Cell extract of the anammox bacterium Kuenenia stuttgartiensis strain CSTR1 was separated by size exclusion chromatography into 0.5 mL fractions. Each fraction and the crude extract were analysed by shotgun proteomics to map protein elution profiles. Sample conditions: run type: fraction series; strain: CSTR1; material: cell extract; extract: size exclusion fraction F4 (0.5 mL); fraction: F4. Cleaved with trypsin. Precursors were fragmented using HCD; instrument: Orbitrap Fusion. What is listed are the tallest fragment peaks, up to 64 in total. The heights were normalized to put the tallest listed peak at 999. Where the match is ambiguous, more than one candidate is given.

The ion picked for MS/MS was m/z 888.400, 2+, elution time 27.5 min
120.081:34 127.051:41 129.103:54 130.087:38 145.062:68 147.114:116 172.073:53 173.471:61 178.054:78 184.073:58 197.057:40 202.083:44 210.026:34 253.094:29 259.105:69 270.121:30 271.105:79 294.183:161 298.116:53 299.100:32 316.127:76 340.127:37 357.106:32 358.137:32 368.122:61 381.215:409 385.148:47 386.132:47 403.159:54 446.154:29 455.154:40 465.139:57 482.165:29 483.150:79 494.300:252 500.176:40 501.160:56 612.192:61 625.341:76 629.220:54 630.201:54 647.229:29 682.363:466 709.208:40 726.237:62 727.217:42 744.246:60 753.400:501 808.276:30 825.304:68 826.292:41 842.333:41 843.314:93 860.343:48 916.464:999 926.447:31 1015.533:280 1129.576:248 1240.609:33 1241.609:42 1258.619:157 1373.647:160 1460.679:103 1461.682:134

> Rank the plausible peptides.
GSGNSDENVYAGMLSFK (99%)

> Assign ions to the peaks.
120.081: immonium F, 127.051: b2-H2O, 129.103: y1-H2O, 130.087: y1-NH3, 145.062: b2, 147.114: y1, 172.073: int(GN), 184.073: b3-H2O, 202.083: b3, 259.105: int(SGN), 294.183: y2, 298.116: b4-H2O, 299.100: b4-NH3, 316.127: b4, 381.215: y3, 385.148: b5-H2O, 386.132: b5-NH3, 403.159: b5, 446.154: int(NSDE), 494.300: y4, 500.176: b6-H2O, 501.160: b6-NH3, 625.341: y5, 629.220: b7-H2O, 630.201: b7-NH3, 647.229: b7, 682.363: y6, 744.246: b8-NH3, 753.400: y7, 842.333: b9-H2O, 843.314: b9-NH3, 860.343: b9, 916.464: y8, 1015.533: y9, 1129.576: y10, 1240.609: y11-H2O, 1241.609: y11-H2O iso1, 1258.619: y11, 1373.647: y12, 1460.679: y13, 1461.682: y13 iso1

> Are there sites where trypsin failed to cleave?
No, none.

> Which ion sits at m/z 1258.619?
It is y11 at m/z 1258.619: the last 11 residues (ENVYAGMLSFK), charge 1+.